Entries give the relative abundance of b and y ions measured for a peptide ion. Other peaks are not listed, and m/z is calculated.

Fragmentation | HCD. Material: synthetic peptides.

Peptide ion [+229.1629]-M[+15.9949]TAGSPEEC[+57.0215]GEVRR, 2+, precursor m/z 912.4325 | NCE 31
'175.12': 100 y1
'377.21': 10 b1
'430.29': 18 y3
'478.25': 4 b2
'549.29': 7 b3
'566.26': 3 y9²⁺
'606.31': 3 b4
'616.35': 3 y5
'673.81': 17 y12²⁺
'693.34': 7 b5
'724.33': 9 y13²⁺
'776.38': 19 y6
'825.38': 27 b13²⁺
'905.43': 28 y7
'919.44': 13 b7
'1048.48': 14 b8
'1131.52': 11 y9
'1218.55': 3 y10
'1275.57': 10 y11
'1346.61': 6 y12
'1394.58': 9 b11
'1447.66': 6 y13
'1649.75': 16 b13

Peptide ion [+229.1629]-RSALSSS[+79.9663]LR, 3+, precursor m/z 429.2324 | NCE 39
'175.12': 100 y1
'193.64': 24 b1²⁺
'237.16': 16 b2²⁺
'272.67': 16 b3²⁺
'288.20': 33 y2
'329.22': 11 b4²⁺
'372.73': 24 b5²⁺
'416.25': 8 b6²⁺
'544.34': 6 b3
'657.42': 5 b4
'744.46': 2 b5

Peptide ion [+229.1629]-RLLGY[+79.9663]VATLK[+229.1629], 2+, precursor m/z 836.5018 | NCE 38
'376.28': 100 y1
'386.27': 67 b1
'456.75': 2 b5²⁺
'489.36': 30 y2
'499.36': 19 b2
'506.28': 2 b6²⁺
'590.41': 21 y3
'612.44': 27 b3
'661.44': 19 y4
'669.46': 6 b4
'760.51': 10 y5
'912.49': 4 b5
'1011.56': 3 b6
'1060.56': 22 y7
'1082.60': 4 b7
'1173.65': 13 y8
'1183.64': 4 b8
'1286.73': 13 y9
'1296.73': 9 b9

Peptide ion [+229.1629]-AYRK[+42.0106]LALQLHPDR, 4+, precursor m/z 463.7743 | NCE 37
'175.12': 37 y1
'194.10': 6 y3²⁺
'262.63': 8 y4²⁺
'290.15': 6 y2
'301.21': 5 b1
'387.20': 82 y3
'395.74': 4 b4²⁺
'452.28': 13 b5²⁺
'475.26': 3 y8²⁺
'487.80': 38 b6²⁺
'524.26': 20 y4
'544.34': 38 b7²⁺
'608.37': 100 b8²⁺
'620.37': 5 b3
'637.34': 8 y5
'664.92': 16 b9²⁺
'765.40': 3 y6
'974.60': 5 b6
'1087.68': 6 b7
'1215.74': 5 b8

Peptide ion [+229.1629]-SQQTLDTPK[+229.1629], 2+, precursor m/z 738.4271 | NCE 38
'317.20': 34 b1
'376.28': 63 y1
'445.26': 34 b2
'473.33': 100 y2
'573.32': 31 b3
'574.38': 78 y3
'674.37': 33 b4
'689.40': 19 y4
'787.45': 19 b5
'802.49': 12 y5
'902.48': 95 b6
'1003.53': 25 b7
'1031.59': 5 y7
'1159.65': 4 y8

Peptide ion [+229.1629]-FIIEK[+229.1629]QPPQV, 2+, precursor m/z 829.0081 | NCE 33
'246.14': 2 y2
'343.20': 18 y3
'377.24': 23 b1
'440.25': 100 y4
'490.32': 19 b2
'545.36': 13 b5²⁺
'568.31': 1 y5
'603.41': 11 b3
'609.39': 70 b6²⁺
'657.91': 16 b7²⁺
'706.44': 1 b8²⁺
'732.45': 9 b4
'770.47': 18 b9²⁺
'925.57': 4 y6
'1054.61': 3 y7
'1089.71': 7 b5
'1167.69': 4 y8
'1217.77': 22 b6
'1280.78': 3 y9

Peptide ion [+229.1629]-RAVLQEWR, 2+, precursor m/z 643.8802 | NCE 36
'175.12': 65 y1
'361.20': 100 y2
'386.27': 16 b1
'399.26': 7 b5²⁺
'457.31': 5 b2
'463.78': 21 b6²⁺
'490.24': 2 y3
'556.38': 3 b3
'556.82': 15 b7²⁺
'618.30': 3 y4
'669.46': 5 b4
'731.38': 6 y5
'797.52': 12 b5
'830.45': 9 y6
'901.49': 32 y7
'926.56': 66 b6
'1112.64': 27 b7

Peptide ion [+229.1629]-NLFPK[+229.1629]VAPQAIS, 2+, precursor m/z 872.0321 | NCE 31
'344.21': 12 b1
'457.30': 19 b2
'515.28': 13 y5
'579.38': 23 b6²⁺
'586.32': 4 y6
'604.37': 31 b3
'614.89': 66 b7²⁺
'663.42': 4 b8²⁺
'727.45': 59 b9²⁺
'762.97': 100 b10²⁺
'819.51': 79 b11²⁺
'1042.65': 1 y8
'1058.68': 6 b5
'1139.70': 26 y9
'1157.74': 12 b6
'1228.78': 23 b7
'1286.77': 9 y10
'1399.85': 3 y11

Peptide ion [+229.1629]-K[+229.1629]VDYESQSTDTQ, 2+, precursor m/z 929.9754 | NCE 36
'147.08': 36 y1
'248.12': 32 y2
'587.43': 43 b1
'590.83': 39 b6²⁺
'654.86': 70 b7²⁺
'686.50': 12 b2
'698.38': 52 b8²⁺
'748.90': 14 b9²⁺
'801.52': 75 b3
'806.42': 100 b10²⁺
'964.59': 18 b4
'1093.63': 34 b5
'1180.66': 14 b6
'1308.72': 11 b7

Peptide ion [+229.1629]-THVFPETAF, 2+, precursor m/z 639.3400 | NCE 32
'166.09': 7 y1
'237.12': 5 y2
'331.22': 3 b1
'338.17': 2 y3
'357.71': 14 b4²⁺
'406.24': 3 b5²⁺
'468.28': 25 b2
'470.76': 13 b6²⁺
'521.28': 6 b7²⁺
'556.80': 2 b8²⁺
'564.27': 11 y5
'567.35': 52 b3
'711.33': 3 y6
'714.41': 100 b4
'940.51': 10 b6
'1041.56': 2 b7
'1112.59': 1 b8

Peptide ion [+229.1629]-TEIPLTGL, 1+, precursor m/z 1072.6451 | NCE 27
'290.17': 2 y3
'331.22': 3 b1
'460.26': 29 b2
'500.31': 15 y5
'573.34': 100 b3
'613.39': 3 y6
'670.40': 4 b4
'783.48': 15 b5
'884.53': 15 b6
'941.55': 5 b7